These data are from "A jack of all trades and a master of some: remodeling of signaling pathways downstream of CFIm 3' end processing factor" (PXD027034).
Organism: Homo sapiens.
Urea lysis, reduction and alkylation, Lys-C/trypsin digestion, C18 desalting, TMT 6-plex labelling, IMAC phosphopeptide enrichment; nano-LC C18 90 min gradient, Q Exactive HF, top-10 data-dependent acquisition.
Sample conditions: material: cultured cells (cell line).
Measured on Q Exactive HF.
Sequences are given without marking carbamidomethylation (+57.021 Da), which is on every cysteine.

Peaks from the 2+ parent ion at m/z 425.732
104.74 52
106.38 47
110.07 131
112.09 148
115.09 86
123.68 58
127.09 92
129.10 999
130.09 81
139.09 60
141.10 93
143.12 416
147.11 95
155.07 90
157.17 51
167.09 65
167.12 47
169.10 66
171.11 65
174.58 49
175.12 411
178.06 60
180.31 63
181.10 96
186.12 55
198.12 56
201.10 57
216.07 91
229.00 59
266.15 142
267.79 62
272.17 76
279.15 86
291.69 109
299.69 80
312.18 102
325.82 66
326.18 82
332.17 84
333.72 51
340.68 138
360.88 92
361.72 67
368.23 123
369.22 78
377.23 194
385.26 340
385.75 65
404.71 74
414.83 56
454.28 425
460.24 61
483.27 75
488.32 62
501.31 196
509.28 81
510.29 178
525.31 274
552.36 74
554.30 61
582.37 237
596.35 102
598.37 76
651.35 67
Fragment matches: 175.12 is y1 | 385.26 is y3 | 340.68 is y5++ | 171.11 is b2 | 454.28 is y4-H3PO4 | 582.37 is y5-H3PO4 | 291.69 is y5-H3PO4++ | 332.17 is y5-NH3++ | 368.23 is b4-H3PO4 | 143.12 is a2 | 112.09 is immonium R-NH3
Candidate: GIKS(+79.97)PIR
Probability: 0.99
Mods: phosphorylation on S4
Molecular formula: C34H64N11O12P
Calculated monoisotopic mass: 849.4474 Da
Intensity explained: 32%
Bonds covered: 3 of 6
Source protein: SMC5-SMC6 complex localization factor protein 2 (SLF2, Q8IX21)
Residues: 698-704
Precursor neutral mass: 849.449 Da